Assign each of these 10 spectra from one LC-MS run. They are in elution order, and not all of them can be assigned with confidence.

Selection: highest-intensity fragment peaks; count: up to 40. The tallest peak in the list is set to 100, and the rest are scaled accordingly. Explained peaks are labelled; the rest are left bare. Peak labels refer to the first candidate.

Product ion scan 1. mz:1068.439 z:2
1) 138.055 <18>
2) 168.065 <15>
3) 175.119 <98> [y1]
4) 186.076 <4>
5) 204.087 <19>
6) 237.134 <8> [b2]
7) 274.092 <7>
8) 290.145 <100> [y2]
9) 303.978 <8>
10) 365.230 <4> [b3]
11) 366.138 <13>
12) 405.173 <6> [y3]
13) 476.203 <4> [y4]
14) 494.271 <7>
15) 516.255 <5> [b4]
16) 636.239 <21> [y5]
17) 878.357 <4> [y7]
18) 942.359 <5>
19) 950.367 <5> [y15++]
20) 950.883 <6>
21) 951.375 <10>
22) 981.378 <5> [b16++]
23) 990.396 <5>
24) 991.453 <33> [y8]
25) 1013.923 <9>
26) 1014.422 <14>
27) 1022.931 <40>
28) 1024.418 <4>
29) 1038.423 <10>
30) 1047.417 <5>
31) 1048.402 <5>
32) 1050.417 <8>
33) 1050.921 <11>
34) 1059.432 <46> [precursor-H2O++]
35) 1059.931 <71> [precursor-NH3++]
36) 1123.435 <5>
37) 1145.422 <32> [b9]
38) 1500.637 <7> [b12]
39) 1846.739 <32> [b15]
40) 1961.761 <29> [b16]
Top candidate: VHKEC[+57.0215]C[+57.0215]HGDLLEC[+57.0215]ADDR plus a sodium ion in place of a proton (+21.982 Da), site not determined
Confidence in the match: probable
Observed mass: 2134.863 Da

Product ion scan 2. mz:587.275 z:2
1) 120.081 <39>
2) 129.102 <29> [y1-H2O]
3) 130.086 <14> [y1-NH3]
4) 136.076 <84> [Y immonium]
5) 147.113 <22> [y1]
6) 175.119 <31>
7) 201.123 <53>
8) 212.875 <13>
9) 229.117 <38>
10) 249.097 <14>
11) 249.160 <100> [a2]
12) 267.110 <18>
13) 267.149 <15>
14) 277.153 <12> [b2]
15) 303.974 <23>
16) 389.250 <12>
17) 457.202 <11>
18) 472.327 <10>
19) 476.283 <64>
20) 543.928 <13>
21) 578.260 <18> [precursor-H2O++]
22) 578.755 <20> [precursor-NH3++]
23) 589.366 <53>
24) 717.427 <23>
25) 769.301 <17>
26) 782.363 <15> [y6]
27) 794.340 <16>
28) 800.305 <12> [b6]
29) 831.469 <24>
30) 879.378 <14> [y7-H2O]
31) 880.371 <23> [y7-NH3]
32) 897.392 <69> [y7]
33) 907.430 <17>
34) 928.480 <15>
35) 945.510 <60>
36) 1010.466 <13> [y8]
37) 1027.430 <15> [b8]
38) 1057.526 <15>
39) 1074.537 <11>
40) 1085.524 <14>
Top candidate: YIDQEELNK plus a sodium ion in place of a proton (+21.982 Da), site not determined
Confidence in the match: probable
Observed mass: 1172.535 Da

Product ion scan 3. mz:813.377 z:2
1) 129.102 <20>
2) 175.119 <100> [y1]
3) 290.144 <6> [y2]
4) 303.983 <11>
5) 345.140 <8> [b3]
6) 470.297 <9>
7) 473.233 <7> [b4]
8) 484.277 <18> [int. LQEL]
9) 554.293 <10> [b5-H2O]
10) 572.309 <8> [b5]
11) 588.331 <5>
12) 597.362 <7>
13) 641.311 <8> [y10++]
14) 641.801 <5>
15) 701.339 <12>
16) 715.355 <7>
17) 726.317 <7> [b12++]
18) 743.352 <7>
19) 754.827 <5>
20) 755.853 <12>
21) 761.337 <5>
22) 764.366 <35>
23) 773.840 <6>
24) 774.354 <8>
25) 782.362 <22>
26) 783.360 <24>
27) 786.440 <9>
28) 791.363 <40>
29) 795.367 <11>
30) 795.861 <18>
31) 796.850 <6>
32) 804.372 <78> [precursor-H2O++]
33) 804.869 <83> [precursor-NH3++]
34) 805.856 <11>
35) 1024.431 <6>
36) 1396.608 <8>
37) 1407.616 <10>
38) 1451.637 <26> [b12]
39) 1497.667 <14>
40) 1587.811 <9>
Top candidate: TNEKVELQELNDR with a calcium ion in place of two protons (+37.947 Da); the site is not settled
Confidence in the match: uncertain
Observed mass: 1624.739 Da

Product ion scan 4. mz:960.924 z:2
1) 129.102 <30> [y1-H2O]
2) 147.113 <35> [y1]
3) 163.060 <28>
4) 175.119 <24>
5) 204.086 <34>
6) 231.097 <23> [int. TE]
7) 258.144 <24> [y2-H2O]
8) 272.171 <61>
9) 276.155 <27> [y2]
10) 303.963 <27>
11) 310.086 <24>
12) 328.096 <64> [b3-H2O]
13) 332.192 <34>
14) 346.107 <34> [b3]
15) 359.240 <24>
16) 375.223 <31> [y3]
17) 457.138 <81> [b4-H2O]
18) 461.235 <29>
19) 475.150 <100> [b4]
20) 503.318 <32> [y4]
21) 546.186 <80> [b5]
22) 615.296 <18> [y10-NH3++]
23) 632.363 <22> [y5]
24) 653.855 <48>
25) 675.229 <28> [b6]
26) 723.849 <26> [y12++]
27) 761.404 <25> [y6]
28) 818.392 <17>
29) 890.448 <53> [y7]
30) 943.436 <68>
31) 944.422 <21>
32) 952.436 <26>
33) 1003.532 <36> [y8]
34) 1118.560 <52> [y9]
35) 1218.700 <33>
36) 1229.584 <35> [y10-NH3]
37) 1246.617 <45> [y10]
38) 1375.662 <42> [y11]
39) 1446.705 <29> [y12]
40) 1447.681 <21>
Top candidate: C[+39.9949]TTEAEQDIEEEKVEK
Confidence in the match: favoured
Observed mass: 1919.833 Da

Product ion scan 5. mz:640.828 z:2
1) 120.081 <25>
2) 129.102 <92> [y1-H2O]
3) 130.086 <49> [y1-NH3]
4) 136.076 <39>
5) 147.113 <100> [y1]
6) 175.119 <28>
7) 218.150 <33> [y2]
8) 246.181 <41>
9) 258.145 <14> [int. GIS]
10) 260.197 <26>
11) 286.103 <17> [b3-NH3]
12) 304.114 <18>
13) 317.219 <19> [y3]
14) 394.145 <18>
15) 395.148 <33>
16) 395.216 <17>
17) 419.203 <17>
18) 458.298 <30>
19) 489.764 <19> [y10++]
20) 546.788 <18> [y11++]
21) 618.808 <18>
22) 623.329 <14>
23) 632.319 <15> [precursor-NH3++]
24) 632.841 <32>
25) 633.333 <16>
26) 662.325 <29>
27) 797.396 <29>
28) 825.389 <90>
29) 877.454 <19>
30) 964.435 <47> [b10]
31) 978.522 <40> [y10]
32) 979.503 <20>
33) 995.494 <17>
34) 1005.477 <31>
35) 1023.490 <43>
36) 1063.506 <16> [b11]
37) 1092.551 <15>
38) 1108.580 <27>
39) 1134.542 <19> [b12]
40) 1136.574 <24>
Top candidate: STNPGISIGDVAK + a sodium ion in place of a proton (+21.982 Da) (site open)
Confidence in the match: uncertain
Observed mass: 1279.641 Da

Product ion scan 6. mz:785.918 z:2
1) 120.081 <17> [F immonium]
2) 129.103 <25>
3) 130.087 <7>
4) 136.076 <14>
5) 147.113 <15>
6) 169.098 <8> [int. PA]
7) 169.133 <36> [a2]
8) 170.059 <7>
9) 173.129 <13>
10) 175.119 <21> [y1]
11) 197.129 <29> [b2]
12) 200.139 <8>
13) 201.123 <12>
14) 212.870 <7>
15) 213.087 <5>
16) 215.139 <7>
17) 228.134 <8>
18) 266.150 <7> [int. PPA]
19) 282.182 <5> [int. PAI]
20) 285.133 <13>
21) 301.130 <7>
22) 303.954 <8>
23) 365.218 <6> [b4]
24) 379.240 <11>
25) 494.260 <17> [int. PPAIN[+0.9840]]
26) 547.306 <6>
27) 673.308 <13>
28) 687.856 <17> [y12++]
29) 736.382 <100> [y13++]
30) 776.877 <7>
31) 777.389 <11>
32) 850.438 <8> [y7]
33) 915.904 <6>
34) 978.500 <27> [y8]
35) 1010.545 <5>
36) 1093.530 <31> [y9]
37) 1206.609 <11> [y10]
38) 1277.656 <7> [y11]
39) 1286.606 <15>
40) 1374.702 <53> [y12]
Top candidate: VPPAIN[+0.9840]QFTQALDR
Confidence in the match: secure
Modifications: deamidation on N6
Intensity explained: 63%
Observed mass: 1569.821 Da

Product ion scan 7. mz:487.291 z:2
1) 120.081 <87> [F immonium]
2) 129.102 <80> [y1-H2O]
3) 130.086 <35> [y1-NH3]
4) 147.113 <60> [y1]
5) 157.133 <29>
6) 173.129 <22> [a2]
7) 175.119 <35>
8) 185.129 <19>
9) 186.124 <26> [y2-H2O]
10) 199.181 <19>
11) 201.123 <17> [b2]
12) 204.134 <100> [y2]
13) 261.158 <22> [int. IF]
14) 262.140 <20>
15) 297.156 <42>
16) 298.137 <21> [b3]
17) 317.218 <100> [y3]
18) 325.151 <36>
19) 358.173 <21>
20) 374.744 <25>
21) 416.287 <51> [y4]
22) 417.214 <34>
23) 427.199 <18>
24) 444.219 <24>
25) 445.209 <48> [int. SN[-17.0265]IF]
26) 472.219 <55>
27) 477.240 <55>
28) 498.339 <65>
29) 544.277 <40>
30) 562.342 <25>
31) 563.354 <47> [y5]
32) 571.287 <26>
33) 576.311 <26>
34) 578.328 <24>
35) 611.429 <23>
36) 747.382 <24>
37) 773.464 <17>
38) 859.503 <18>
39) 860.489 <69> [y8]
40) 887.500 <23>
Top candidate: LSN[-17.0265]IFVIGK
Confidence in the match: uncertain
Observed mass: 972.567 Da

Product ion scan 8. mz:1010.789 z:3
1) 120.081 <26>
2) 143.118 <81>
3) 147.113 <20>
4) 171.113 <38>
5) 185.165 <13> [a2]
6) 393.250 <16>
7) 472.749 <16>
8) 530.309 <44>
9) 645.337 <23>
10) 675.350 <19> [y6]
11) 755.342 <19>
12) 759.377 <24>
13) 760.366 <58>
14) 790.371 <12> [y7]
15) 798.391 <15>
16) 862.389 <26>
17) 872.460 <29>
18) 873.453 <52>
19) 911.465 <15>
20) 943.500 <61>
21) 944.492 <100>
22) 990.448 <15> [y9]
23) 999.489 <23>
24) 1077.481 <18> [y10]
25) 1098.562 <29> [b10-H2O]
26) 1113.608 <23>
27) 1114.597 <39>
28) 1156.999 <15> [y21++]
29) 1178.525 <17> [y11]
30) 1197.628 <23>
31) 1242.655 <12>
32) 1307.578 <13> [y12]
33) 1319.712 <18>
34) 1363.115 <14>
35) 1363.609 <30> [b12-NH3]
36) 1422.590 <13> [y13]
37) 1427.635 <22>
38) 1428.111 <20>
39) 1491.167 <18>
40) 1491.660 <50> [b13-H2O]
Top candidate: VLDNYLTSPLPEEVDETSAEDEGVSQR, carrying a potassium ion in place of a proton (+37.956 Da) at an undetermined site
Confidence in the match: uncertain
Observed mass: 3029.345 Da

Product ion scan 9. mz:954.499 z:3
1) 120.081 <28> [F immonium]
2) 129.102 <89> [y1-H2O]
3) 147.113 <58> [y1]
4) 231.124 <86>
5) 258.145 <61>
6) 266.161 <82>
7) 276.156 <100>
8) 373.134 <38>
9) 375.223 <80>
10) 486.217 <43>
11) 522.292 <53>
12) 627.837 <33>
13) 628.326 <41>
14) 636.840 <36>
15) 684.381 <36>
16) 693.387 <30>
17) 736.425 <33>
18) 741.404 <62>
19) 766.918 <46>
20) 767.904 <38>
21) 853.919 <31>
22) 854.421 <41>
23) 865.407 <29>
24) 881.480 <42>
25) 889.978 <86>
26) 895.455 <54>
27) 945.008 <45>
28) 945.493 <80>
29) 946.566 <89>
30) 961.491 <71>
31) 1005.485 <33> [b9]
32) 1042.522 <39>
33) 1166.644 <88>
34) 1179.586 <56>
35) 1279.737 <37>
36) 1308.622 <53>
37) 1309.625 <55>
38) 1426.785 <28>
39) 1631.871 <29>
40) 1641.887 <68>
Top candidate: KLGNN[+0.9840]C[+57.0215]VFAPADVTSEKDVQTALALAK
Confidence in the match: outside chance
Other contenders: KLGN[+0.9840]NC[+57.0215]VFAPADVTSEKDVQTALALAK (outside chance)
Localization is not certain.
Observed mass: 2860.475 Da

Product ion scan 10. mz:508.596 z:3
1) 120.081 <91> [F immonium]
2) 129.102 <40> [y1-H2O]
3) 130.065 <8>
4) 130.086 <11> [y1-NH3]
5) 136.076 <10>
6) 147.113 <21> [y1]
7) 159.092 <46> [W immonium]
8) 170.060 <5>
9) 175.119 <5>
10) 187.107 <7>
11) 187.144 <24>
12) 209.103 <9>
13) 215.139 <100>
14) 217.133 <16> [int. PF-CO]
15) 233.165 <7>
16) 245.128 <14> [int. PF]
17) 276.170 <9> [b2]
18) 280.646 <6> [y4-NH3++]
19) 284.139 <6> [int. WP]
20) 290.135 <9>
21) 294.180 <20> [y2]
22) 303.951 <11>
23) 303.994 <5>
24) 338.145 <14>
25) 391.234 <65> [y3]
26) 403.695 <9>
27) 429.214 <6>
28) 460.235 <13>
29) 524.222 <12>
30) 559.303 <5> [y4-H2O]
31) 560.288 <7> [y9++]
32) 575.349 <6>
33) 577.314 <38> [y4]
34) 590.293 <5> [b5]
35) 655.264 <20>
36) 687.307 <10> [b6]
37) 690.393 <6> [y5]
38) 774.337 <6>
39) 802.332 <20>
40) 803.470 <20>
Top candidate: FKEANN[-17.0265]FLWPFK
Confidence in the match: favoured
Other contenders: FKEAN[-17.0265]NFLWPFK (outside chance)
Localization is not certain.
Observed mass: 1522.766 Da

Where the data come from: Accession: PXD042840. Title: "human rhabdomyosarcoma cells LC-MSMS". The sample was prepared from Homo sapiens. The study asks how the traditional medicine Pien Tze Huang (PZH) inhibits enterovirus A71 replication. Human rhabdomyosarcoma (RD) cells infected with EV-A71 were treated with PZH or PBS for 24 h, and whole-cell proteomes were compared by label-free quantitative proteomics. Cells lysed in 8 M urea, reduced, alkylated with iodoacetamide, trypsin digested, C18 desalted; nanoLC on C18 column, Q Exactive HF-X, positive DDA top 40 HCD, m/z 350-1500, label-free. Conditions of this sample: run type: blank. The peptides come from proteins digested with trypsin. Precursor fragmentation: HCD.